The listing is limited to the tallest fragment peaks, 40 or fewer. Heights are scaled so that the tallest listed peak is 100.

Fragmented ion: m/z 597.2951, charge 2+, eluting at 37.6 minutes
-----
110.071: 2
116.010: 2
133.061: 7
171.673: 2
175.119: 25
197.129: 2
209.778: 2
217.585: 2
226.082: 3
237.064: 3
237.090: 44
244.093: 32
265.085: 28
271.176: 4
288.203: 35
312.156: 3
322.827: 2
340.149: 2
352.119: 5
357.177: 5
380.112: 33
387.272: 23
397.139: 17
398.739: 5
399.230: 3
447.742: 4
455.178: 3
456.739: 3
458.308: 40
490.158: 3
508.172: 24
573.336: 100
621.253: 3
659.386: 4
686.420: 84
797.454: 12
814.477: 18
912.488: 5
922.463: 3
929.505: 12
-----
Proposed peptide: C[Trioxidation]IDQLDAVIR
Conf.: probable
Close rivals: none
Modifications: trioxidation on C1
Chemical formula: C48H84N14O19S
Calculated mass: 1192.5758 Da
Error: -0.1 ppm
Backbone bonds with an ion: 8 of 9
From protein: DNA topoisomerase (ATP-hydrolyzing) (gyrA, A0A0D8FTI6)
Precursor neutral mass: 1192.576 Da
Ion assignments:
y1	175.119
y2	288.203
y3	387.272
y4	458.308
y5	573.336
y6	686.420
y7	814.477
y8	929.505
b2	265.085
b3	380.112
b4	508.172
b5	621.253
y2-NH3	271.176
y7-NH3	797.454
y7-H2O++	398.739
y7-NH3++	399.230
y8-NH3++	456.739
b4-H2O	490.158
a2	237.090
a3	352.119
DQ internal	244.093
IDQ internal	357.177

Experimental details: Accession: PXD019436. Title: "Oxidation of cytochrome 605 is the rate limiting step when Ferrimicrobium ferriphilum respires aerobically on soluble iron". Biological source: Ferrimicrobium acidiphilum DSM 19497. The sample: strain: DSM 19497; material: cells. The proteins underwent trypsin digestion. Instrument and fragmentation method: Orbitrap Fusion, HCD.